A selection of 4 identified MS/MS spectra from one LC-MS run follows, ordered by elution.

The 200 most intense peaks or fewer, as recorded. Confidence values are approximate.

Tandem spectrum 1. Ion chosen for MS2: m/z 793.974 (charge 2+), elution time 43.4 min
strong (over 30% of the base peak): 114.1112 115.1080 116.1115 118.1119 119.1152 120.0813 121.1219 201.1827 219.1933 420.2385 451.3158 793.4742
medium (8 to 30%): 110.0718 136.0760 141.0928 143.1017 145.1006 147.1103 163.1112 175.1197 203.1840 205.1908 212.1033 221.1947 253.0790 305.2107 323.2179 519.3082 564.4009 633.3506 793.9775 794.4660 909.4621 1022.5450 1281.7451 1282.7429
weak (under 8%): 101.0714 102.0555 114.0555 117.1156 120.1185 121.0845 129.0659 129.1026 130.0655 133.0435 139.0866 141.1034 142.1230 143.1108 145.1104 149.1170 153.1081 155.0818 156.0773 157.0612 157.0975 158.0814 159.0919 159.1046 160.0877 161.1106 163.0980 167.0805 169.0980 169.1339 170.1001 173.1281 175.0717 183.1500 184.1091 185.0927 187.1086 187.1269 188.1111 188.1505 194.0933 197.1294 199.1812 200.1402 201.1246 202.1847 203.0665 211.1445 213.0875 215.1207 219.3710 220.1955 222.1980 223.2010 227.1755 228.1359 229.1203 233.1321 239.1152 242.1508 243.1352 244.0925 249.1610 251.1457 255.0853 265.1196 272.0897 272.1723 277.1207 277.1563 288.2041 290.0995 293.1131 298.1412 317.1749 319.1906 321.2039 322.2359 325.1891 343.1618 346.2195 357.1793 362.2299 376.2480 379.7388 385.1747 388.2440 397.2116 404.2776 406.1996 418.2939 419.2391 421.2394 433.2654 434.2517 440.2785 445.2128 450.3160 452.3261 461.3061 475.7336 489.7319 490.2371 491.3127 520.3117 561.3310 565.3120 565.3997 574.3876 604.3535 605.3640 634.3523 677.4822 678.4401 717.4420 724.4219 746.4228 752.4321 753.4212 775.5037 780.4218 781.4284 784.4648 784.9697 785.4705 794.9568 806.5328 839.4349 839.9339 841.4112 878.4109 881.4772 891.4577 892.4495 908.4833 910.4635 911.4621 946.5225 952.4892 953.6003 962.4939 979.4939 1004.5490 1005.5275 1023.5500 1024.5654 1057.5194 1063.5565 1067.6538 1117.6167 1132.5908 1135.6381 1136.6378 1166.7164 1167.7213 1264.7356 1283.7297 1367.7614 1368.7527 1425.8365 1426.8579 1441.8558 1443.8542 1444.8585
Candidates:
* (itraq8)-DVNFELIK(itraq8) picked at isotope +1 (confidence 99%)
PTMs: an iTRAQ 8-plex tag on the N-terminus and an iTRAQ 8-plex tag on K8
Monoisotopic mass: 1584.9337 Da
Share of listed intensity explained: 48%
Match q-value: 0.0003
Neutral mass: 1585.933 Da (M+1 peak)
Identified fragments: reporter ion = 114.1112, reporter ion = 116.1115, reporter ion = 115.1080, reporter ion = 118.1119, b1 = 420.2385, y1 = 451.3158, prec^2 = 793.4742, reporter ion = 119.1152, reporter ion = 121.1219, prec^2 13C = 793.9775, b5 = 909.4621, whole tag = 305.2107, b6 = 1022.5450, b3 = 633.3506, y2 = 564.4009, b2 = 519.3082, b1 13C = 421.2394, b4 = 780.4218, b7 = 1135.6381, b5 13C = 910.4635, b6 13C = 1023.5500, b7 13C = 1136.6378, y3 = 677.4822, reporter ion = 117.1156, b3 13C = 634.3523, y6 = 1067.6538, y7 = 1166.7164, b4 13C = 781.4284, a2 = 491.3127, y2 13C = 565.3997, immonium E = 102.0555, b2 13C = 520.3117, y5 = 953.6003, y7 13C = 1167.7213, y4 = 806.5328, prec-NH3^2 = 784.9697, b7-H2O = 1117.6167, reporter ion = 120.1185, prec-NH3^2 13C = 785.4705, b5 13C2 = 911.4621, b6-H2O = 1004.5490, prec-H2O^2 = 784.4648, b5-NH3 = 892.4495, b6-NH3 = 1005.5275, b5-H2O = 891.4577

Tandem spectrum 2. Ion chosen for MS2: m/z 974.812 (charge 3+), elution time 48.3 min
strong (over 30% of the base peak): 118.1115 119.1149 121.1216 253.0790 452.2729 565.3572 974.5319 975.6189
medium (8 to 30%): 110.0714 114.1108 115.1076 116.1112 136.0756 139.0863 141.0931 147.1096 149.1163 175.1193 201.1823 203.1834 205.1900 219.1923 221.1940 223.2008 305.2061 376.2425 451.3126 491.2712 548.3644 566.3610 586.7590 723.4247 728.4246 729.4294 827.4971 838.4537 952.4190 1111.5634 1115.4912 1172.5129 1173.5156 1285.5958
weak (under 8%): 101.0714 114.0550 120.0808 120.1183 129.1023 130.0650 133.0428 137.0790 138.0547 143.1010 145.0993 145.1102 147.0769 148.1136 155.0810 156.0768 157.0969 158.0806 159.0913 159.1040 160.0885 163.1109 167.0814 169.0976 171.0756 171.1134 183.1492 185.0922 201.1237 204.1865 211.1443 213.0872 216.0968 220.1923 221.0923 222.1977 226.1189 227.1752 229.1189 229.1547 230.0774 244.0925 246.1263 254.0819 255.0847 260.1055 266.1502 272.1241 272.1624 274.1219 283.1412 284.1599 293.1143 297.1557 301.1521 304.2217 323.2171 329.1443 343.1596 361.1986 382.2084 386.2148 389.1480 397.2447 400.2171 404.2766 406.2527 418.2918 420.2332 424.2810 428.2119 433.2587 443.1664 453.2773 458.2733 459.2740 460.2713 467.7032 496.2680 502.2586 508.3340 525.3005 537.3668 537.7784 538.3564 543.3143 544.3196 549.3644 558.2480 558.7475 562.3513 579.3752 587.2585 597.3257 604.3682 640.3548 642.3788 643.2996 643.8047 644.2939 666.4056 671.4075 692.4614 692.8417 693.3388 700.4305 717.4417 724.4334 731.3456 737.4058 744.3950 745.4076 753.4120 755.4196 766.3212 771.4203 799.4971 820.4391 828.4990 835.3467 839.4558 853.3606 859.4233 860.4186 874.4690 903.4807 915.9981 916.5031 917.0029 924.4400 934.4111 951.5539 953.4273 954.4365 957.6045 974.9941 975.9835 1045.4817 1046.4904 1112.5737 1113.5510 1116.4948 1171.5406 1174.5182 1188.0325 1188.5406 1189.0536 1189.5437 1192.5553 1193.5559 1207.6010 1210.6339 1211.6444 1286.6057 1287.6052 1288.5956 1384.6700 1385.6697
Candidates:
* (itraq8)-ADC(cam)DSVYGIVGDGVVC(cam)IDGTGGK(itraq8) (confidence 99%)
PTMs: an iTRAQ 8-plex tag on the N-terminus, carbamidomethylation on C3, carbamidomethylation on C16 and an iTRAQ 8-plex tag on K23
Monoisotopic mass: 2921.4360 Da
Share of listed intensity explained: 39%
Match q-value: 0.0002
Neutral mass: 2921.414 Da
Termini: one end was not made by the enzyme
Identified fragments: reporter ion = 119.1149, reporter ion = 121.1216, reporter ion = 118.1115, y3 = 565.3572, y1 = 451.3126, b8 = 1172.5129, immonium Y = 136.0756, y5 = 723.4247, reporter ion = 114.1108, reporter ion = 116.1112, b6 = 952.4190, y6 = 838.4537, reporter ion = 115.1076, b9 = 1285.5958, b8 13C = 1173.5156, y8 = 1111.5634, y3 13C = 566.3610, b7 = 1115.4912, b1 = 376.2425, b2 = 491.2712, y9 = 1210.6339, b9 13C = 1286.6057, int VGDG = 329.1443, y2 = 508.3340, b6 13C = 953.4273, b6-H2O = 934.4111, y6 13C = 839.4558, b10 = 1384.6700, b5 = 853.3606, y9 13C = 1211.6444, y4 = 666.4056, y8 13C = 1112.5737, b8 13C2 = 1174.5182, b4 = 766.3212, b7 13C = 1116.4948, immonium C(cam) = 133.0428, y5 13C = 724.4334, b9 13C2 = 1287.6052, b5-H2O = 835.3467, int VGD = 272.1241, a6 = 924.4400, reporter ion = 120.1183, b10 13C = 1385.6697, b6 13C2 = 954.4365, y6-H2O = 820.4391, int C(cam)ID = 389.1480, int GDG = 230.0774, immonium Y 13C = 137.0790, int GTG = 216.0968

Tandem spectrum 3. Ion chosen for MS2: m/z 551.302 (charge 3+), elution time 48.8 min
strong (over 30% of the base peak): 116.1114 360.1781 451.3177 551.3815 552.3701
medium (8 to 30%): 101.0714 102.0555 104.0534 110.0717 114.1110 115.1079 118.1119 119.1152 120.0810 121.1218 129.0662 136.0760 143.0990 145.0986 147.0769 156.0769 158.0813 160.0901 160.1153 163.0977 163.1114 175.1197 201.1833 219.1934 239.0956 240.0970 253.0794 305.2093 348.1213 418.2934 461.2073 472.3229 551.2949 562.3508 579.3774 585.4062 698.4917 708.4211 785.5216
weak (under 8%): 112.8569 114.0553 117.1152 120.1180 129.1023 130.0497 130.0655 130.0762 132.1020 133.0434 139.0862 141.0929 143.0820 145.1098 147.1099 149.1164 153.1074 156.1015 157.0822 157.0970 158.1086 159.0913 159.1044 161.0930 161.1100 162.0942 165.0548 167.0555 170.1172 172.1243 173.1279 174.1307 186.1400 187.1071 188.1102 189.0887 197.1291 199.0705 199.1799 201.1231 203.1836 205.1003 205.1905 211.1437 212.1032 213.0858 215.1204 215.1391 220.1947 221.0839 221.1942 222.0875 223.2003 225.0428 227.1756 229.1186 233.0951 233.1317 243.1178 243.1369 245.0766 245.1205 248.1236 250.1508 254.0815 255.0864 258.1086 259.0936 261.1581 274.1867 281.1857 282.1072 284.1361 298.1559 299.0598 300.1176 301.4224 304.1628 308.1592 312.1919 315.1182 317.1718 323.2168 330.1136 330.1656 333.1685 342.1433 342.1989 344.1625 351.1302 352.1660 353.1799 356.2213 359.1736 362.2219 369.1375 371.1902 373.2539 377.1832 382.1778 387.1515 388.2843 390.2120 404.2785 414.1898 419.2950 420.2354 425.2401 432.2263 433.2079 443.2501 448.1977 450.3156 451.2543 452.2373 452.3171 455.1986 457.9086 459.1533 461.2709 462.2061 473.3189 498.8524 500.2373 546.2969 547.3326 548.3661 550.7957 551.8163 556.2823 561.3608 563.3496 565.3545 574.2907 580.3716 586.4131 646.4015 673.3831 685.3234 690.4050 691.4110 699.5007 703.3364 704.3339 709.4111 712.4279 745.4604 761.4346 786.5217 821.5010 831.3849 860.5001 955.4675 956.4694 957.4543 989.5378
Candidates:
* MTDLLEQIEQK(itraq8) (confidence 90%)
PTMs: an iTRAQ 8-plex tag on K11
Monoisotopic mass: 1650.8805 Da
Share of listed intensity explained: 24%
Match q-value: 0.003
Neutral mass: 1650.884 Da
Identified fragments: y1 = 451.3177, reporter ion = 116.1114, reporter ion = 114.1110, reporter ion = 115.1079, reporter ion = 118.1119, reporter ion = 121.1218, immonium E = 102.0555, reporter ion = 119.1152, y2-NH3 = 562.3508, b3 = 348.1213, y3 = 708.4211, b4 = 461.2073, y2 = 579.3774, immonium Q = 101.0714, immonium M = 104.0534, b5 = 574.2907, y3-H2O = 690.4050, y1 13C = 452.3171, b6 = 703.3364, b2 = 233.0951, b4 13C = 462.2061, a2 = 205.1003, b6-H2O = 685.3234, b3-H2O = 330.1136, a5 = 546.2969, y4 = 821.5010, y2-NH3 13C = 563.3496, b7 = 831.3849, reporter ion = 117.1152, y3-H2O 13C = 691.4110, b5-H2O = 556.2823, reporter ion = 120.1180, b6 13C = 704.3339

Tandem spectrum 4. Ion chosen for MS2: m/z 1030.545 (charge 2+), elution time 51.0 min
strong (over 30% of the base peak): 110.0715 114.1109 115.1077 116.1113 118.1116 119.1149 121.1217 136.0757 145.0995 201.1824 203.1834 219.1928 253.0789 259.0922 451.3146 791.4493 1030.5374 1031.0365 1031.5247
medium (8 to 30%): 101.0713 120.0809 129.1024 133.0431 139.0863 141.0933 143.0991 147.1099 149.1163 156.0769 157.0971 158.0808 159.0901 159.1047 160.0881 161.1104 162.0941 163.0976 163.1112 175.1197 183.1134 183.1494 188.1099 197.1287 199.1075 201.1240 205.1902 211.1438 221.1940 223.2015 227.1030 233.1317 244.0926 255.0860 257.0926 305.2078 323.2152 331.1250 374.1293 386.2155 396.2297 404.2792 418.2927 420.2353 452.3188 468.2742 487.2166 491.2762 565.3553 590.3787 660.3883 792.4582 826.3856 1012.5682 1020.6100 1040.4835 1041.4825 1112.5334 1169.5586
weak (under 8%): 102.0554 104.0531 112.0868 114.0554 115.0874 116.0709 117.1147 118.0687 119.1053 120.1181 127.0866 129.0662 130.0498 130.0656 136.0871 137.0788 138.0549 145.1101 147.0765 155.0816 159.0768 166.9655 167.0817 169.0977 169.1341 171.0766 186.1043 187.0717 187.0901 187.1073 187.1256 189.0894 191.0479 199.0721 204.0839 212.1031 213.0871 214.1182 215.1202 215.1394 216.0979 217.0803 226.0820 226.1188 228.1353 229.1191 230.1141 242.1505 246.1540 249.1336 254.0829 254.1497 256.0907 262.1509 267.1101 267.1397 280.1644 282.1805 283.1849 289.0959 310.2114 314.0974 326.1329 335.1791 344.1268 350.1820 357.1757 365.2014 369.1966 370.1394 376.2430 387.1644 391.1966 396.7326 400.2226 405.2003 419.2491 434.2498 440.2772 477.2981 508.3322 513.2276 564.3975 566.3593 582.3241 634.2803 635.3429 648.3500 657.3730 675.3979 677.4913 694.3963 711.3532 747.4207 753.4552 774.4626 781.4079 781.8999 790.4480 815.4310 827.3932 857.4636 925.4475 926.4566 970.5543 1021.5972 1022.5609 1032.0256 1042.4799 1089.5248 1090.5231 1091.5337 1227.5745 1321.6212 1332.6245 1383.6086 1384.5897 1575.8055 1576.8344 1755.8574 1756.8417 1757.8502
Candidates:
* (itraq8)-YNEDVDPMDLLK(itraq8) (confidence 85%)
* something else (confidence 15%)
PTMs: an iTRAQ 8-plex tag on the N-terminus and an iTRAQ 8-plex tag on K12
Monoisotopic mass: 2059.0757 Da
Share of listed intensity explained: 36%
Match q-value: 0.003
Neutral mass: 2059.075 Da
Termini: one end was not made by the enzyme
Identified fragments: reporter ion = 114.1109, reporter ion = 116.1113, reporter ion = 115.1077, reporter ion = 121.1217, reporter ion = 118.1116, reporter ion = 119.1149, y1 = 451.3146, immonium Y = 136.0757, prec^2 = 1030.5374, prec^2 13C = 1031.0365, b6 = 1040.4835, b1 = 468.2742, b4 = 826.3856, b6 13C = 1041.4825, y6 = 1020.6100, y1 13C = 452.3188, immonium M = 104.0531, y2 = 564.3975, immonium E = 102.0554, b3 = 711.3532, b9 = 1383.6086, b5 = 925.4475, a1 = 440.2772, b4 13C = 827.3932, y11-NH3 = 1575.8055, reporter ion = 117.1147, reporter ion = 120.1181, b6 13C2 = 1042.4799, b2 = 582.3241, b5 13C = 926.4566, reporter ion = 119.1053, y3 = 677.4913, immonium Y 13C = 137.0788

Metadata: In terms of species, the sample is from Penaeus vannamei. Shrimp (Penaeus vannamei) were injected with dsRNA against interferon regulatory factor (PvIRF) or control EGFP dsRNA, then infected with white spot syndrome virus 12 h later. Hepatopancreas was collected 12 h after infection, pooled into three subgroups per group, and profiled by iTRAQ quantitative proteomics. Conditions of this sample: material: hepatopancreas; treatment: white spot syndrome virus infection; time: 12 h post infection. Peptides were generated by digestion with trypsin. The instrument was Q Exactive HF.